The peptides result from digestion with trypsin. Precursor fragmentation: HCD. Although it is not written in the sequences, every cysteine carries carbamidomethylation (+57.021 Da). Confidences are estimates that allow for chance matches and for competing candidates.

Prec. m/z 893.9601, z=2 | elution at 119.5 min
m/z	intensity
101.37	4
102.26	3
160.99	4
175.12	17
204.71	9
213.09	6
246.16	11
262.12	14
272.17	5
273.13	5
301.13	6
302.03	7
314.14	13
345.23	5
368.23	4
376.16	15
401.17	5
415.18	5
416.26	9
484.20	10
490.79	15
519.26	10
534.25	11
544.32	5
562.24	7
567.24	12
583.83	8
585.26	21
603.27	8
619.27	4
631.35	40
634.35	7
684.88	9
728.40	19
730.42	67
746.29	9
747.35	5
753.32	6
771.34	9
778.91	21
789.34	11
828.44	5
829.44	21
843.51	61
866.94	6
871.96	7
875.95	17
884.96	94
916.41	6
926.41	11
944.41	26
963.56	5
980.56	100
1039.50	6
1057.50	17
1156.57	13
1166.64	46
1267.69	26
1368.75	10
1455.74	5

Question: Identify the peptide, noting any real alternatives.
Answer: ETTSTTWHIVSQAVAR
Conf.: 99%

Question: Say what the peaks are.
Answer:
- y1, 175.12
- y2, 246.16
- y3, 345.23
- y4, 416.26
- y5, 544.32
- y6, 631.35
- y7, 730.42
- y8, 843.51
- y9, 980.56
- y9^2+, 490.79
- y10, 1166.64
- y10^2+, 583.83
- y11, 1267.69
- y11^2+, 634.35
- y12, 1368.75
- y12^2+, 684.88
- y13^2+, 728.40
- y14^2+, 778.91
- y15^2+, 829.44
- b8, 944.41
- b9, 1057.50
- b10, 1156.57
- y9-NH3, 963.56
- b2-H2O, 213.09
- b3-H2O, 314.14
- b4-H2O, 401.17
- b6-H2O, 603.27
- b7-H2O, 789.34
- b8-H2O, 926.41
- b9-H2O, 1039.50
- a8, 916.41
- parent-H2O^2+, 884.96